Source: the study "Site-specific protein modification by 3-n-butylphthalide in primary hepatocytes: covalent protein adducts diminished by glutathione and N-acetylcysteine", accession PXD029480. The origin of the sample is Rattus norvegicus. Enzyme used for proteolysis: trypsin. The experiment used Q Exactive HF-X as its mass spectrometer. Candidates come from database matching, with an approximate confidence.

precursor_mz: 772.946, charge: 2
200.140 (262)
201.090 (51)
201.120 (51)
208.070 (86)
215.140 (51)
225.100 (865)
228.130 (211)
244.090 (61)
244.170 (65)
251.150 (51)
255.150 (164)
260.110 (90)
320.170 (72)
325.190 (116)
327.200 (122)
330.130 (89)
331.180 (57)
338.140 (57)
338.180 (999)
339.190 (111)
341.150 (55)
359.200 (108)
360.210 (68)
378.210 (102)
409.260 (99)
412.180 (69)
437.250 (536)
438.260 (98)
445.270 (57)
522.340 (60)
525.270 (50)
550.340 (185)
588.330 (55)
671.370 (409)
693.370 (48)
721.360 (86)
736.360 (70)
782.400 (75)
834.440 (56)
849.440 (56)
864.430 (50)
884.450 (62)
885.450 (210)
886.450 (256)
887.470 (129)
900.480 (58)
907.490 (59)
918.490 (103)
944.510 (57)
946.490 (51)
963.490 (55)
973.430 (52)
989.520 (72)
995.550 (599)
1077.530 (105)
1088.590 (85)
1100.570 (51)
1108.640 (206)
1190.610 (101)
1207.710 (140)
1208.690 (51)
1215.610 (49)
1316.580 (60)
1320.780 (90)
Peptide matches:
1) SHLVLPVQPENALK, highly likely, 85%
2) other, less likely, 15%
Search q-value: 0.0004
Source protein: Torsin-1A-interacting protein 1 (Tor1aip1, Q5PQX1)
Protein's organism: Rattus norvegicus
Precursor neutral mass: 1543.877 Da
Cleavage: one end was not made by the enzyme
Residues whose order the peaks leave open: S1-H2, P6-Q8, P9-E10, N11-K14
Labelled peaks:
200.140 (262) unassigned
201.090 (51) unassigned
201.120 (51) unassigned
208.070 (86) unassigned
215.140 (51) unassigned
225.100 (865) b2
228.130 (211) unassigned
244.090 (61) internal-EN
244.170 (65) unassigned
251.150 (51) internal-HL
255.150 (164) unassigned
260.110 (90) unassigned
320.170 (72) b3-H2O
325.190 (116) unassigned
327.200 (122) unassigned
330.130 (89) unassigned
331.180 (57) unassigned
338.140 (57) unassigned
338.180 (999) b3
339.190 (111) unassigned
341.150 (55) unassigned
359.200 (108) unassigned
360.210 (68) unassigned
378.210 (102) unassigned
409.260 (99) unassigned
412.180 (69) internal-PENA
437.250 (536) b4
438.260 (98) unassigned
445.270 (57) y4
522.340 (60) a5
525.270 (50) unassigned
550.340 (185) b5
588.330 (55) unassigned
671.370 (409) y6
693.370 (48) unassigned
721.360 (86) unassigned
736.360 (70) unassigned
782.400 (75) y7-NH3
834.440 (56) unassigned
849.440 (56) unassigned
864.430 (50) unassigned
884.450 (62) unassigned
885.450 (210) unassigned
886.450 (256) unassigned
887.470 (129) unassigned
900.480 (58) unassigned
907.490 (59) unassigned
918.490 (103) unassigned
944.510 (57) unassigned
946.490 (51) unassigned
963.490 (55) unassigned
973.430 (52) unassigned
989.520 (72) unassigned
995.550 (599) y9
1077.530 (105) unassigned
1088.590 (85) unassigned
1100.570 (51) unassigned
1108.640 (206) y10
1190.610 (101) unassigned
1207.710 (140) y11
1208.690 (51) unassigned
1215.610 (49) unassigned
1316.580 (60) unassigned
1320.780 (90) y12